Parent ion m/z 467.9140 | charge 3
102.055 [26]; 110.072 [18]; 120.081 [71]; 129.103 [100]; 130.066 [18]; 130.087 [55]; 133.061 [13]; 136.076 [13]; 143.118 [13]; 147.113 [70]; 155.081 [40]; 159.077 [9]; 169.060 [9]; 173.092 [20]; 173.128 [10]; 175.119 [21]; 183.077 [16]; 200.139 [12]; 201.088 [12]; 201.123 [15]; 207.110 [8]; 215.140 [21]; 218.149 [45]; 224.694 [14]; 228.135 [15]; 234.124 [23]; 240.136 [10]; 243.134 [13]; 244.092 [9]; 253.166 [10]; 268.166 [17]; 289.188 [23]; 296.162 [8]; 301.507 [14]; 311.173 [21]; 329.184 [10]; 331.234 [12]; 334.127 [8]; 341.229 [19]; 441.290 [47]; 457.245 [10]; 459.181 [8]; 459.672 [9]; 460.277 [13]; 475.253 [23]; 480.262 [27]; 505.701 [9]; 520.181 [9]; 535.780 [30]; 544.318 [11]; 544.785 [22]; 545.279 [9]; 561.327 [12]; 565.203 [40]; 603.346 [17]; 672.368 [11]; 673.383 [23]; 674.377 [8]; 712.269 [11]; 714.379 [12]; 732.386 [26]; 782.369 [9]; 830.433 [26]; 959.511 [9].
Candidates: {"EAIEGGIEKADAAK": 0.99}
Modifications: none; Elemental formula: C59H100N16O23; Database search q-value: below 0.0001; Source protein: ATP synthase subunit b (atpF, A0ABY6IEN9); Protein positions: 54-67; Protein's organism: Streptomyces peucetius
Peak assignments: 102.055 = a1 | 129.103 = y1-H2O | 130.087 = y1-NH3 | 147.113 = y1 | 173.092 = a2 | 183.077 = b2-H2O | 200.139 = y2-H2O | 201.088 = b2 | 201.123 = y2-NH3 | 218.149 = y2 | 228.135 = internal GGI | 244.092 = internal EGG | 289.188 = y3 | 296.162 = b3-H2O | 311.173 = internal EKA-H2O | 329.184 = internal EKA | 457.245 = y5-H2O | 475.253 = y5 | 480.262 = y10 2+ | 535.780 = y11-H2O 2+ | 544.785 = y11 2+ | 603.346 = y6 | 714.379 = y7-H2O | 732.386 = y7 | 959.511 = y10

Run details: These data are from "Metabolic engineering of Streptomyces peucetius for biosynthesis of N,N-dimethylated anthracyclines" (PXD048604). The sample originates from Streptomyces peucetius subsp. caesius. Peptides were produced with trypsin as the protease. Fragmentation: HCD; instrument: Q Exactive HF.